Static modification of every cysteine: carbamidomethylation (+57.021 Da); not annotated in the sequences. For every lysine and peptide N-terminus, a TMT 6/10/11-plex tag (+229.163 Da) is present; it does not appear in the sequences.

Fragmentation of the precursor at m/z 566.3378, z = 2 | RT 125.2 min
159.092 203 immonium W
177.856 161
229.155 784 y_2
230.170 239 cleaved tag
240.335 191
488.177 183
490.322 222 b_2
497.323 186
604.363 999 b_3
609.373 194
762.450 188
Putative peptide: FLNWIPL (strong)
Molecular formula: C55[13C]4H87N10[15N]O11
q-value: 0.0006
Neutral mass: 1130.661 Da
Termini: one end was not made by the enzyme
Residues whose order the peaks leave open: F1-L2, W4-I5, P6-L7

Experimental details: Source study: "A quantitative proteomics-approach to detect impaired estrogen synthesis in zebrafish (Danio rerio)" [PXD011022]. Organism of origin: Danio rerio. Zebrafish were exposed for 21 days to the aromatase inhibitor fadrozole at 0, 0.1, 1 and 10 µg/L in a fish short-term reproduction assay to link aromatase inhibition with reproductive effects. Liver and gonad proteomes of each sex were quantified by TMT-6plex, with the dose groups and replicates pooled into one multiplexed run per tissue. The sample: material: liver; time: 21 days exposure. For digestion, trypsin was used. MS/MS acquired on Q Exactive.